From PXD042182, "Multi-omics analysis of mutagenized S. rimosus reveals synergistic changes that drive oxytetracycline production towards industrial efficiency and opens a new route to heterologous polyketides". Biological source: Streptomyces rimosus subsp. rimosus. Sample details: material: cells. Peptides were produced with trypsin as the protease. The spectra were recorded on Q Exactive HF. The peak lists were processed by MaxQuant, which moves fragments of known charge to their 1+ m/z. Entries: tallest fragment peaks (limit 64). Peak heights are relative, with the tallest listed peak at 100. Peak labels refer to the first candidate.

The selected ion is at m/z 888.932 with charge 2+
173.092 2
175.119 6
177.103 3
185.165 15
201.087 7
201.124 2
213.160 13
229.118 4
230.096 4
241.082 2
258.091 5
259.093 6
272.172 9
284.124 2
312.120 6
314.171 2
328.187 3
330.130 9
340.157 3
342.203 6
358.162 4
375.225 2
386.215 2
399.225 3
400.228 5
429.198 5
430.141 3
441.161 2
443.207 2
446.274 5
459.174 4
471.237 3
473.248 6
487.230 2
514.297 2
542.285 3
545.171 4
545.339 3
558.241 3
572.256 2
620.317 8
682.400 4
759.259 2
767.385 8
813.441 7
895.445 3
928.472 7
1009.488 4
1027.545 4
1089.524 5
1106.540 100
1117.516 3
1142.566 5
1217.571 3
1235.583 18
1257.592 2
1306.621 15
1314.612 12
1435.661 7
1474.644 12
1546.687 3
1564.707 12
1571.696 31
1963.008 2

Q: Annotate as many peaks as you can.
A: 173.092 is int EA-CO | 175.119 is y1 | 185.165 is a2 | 201.087 is int EA | 201.124 is int VE-CO | 213.160 is b2 | 229.118 is int VE | 241.082 is int EE-H2O | 259.093 is int EE | 272.172 is y2 | 312.120 is int EEA-H2O | 330.130 is int EEA | 342.203 is b3 | 358.162 is int VEE | 386.215 is y3 | 429.198 is int VEEA | 459.174 is int EEAE | 473.248 is y4 | 487.230 is int PNQF | 542.285 is b5 | 620.317 is y5 | 767.385 is y6 | 895.445 is y7 | 1009.488 is y8 | 1089.524 is y9-NH3 | 1106.540 is y9 | 1217.571 is y10-H2O | 1235.583 is y10 | 1306.621 is y11 | 1435.661 is y12 | 1546.687 is y13-H2O | 1564.707 is y13

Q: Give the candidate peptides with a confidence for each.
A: IVEEAEPNQFFSNPR
Confidence in the match: 99%

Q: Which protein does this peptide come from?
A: Glutamine transport ATP-binding protein GlnQ (glnQ4, A0ABY3YYH6), residues 233 to 247.

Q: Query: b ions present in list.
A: b2, b3 and b5.